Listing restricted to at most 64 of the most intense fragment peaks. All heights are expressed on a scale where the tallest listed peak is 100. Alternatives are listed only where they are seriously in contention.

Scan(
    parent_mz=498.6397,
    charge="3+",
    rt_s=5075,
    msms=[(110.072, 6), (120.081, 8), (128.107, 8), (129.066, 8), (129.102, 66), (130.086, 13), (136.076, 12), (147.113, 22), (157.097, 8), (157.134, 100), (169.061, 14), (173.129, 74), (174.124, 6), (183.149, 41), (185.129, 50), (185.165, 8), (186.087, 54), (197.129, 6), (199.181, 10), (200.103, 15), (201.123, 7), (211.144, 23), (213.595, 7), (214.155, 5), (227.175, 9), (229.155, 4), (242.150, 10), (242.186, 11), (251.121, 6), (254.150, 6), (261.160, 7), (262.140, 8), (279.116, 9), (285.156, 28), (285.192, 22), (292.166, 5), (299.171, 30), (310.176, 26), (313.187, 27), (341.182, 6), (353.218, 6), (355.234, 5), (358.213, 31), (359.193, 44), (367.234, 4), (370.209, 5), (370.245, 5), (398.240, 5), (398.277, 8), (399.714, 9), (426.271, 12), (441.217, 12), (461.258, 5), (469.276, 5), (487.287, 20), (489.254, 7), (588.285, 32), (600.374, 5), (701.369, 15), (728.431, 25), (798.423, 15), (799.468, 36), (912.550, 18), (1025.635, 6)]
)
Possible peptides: {"ALVGQLLAGAIKPDK": "99%"}
Mods: none; Theoretical neutral mass: 1492.8977 Da; Cleavages seen: 10 of 14; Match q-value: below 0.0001; Measured neutral mass: 1492.897 Da; Order taken from the database: A1-L2, V3-Q5, G9-A10
Marked peaks:
* 157.134 = a2
* 129.102 = y1-H2O
* 185.129 = b2
* 359.193 = y3
* 799.468 = y8
* 299.171 = int. GQL
* 285.156 = int. VGQ
* 313.187 = int. LAGA
* 728.431 = y7
* 147.113 = y1
* 487.287 = y4
* 912.550 = y9
* 200.103 = int. AGA
* 130.086 = y1-NH3
* 426.271 = int. QLLA
* 242.150 = int. LAG
* 262.140 = y2
* 341.182 = y3-H2O
* 1025.635 = y10
* 469.276 = b5
* 398.240 = int. LVGQ
* 370.245 = int. GAIK
* 600.374 = y5
* 355.234 = int. QLL

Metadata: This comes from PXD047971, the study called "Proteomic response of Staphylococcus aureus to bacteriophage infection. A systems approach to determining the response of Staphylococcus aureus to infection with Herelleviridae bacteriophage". The sample derives from Staphylococcus aureus. Conditions of this sample: strain: SA191REV (sequence type 239); material: cells; medium: LB. Digestion protease: trypsin. Note that the instrument was Q Exactive HF.